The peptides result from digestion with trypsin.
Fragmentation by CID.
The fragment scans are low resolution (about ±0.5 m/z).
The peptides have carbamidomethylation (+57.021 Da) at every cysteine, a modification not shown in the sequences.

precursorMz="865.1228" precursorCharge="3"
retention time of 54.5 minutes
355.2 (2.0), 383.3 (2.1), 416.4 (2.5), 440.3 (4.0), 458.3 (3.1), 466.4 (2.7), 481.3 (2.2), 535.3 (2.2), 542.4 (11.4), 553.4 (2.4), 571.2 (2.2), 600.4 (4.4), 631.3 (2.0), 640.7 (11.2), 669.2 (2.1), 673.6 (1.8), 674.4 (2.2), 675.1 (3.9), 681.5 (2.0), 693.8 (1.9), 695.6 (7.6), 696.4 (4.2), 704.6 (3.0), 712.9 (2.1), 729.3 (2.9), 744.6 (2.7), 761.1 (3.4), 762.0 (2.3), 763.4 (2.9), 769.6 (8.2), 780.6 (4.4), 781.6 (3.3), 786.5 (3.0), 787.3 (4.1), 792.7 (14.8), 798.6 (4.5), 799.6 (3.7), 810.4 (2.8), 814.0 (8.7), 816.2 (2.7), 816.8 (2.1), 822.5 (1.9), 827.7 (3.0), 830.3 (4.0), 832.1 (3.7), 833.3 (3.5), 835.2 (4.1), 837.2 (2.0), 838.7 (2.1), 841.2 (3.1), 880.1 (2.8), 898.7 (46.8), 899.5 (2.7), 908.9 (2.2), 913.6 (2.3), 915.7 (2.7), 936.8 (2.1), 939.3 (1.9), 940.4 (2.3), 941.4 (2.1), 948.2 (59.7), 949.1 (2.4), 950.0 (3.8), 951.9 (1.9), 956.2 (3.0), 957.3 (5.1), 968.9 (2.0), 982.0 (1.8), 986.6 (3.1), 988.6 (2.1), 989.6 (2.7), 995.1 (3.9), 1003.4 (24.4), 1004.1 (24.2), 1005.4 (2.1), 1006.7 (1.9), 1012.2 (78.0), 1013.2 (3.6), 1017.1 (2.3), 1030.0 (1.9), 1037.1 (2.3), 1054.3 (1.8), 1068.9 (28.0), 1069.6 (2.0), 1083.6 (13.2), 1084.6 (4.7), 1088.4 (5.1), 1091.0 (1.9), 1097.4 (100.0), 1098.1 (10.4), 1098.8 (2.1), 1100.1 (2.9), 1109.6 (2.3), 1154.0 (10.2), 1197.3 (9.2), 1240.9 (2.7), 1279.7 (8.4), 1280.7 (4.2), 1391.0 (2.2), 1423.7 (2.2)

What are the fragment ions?
| m/z | ion |
|---|---|
| 416.4 | y4 |
| 600.4 | y6 |
| 729.3 | y7 |
| 986.6 | y9 |
| 1083.6 | y10 |
| 542.4 | y10^2+ |
| 1279.7 | y12 |
| 640.7 | y12^2+ |
| 704.6 | y13^2+ |
| 761.1 | y14^2+ |
| 898.7 | y16^2+ |
| 948.2 | y17^2+ |
| 1012.2 | y18^2+ |
| 1068.9 | y19^2+ |
| 1097.4 | y20^2+ |
| 1154.0 | y21^2+ |
| 769.6 | y21^3+ |
| 1197.3 | y22^2+ |
| 1240.9 | y23^2+ |
| 458.3 | b5 |
| 913.6 | b9 |
| 792.7 | y22-H2O^3+ |
| 383.3 | b4-H2O |
| 440.3 | b5-H2O |
| 553.4 | b6-H2O |
| 681.5 | b7-H2O |
| 1003.4 | y18-H2O^2+ or y18-NH3^2+ |
| 1084.6 | y10 isotope |
| 1280.7 | y12 isotope |

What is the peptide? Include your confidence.
1. LSSIGIQVDCIQPVPKEEPSPATK	near certain

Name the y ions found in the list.
y4, y6, y7, y9, y10, y12, y13, y14, y16, y17, y18, y19, y20, y21, y22 and y23.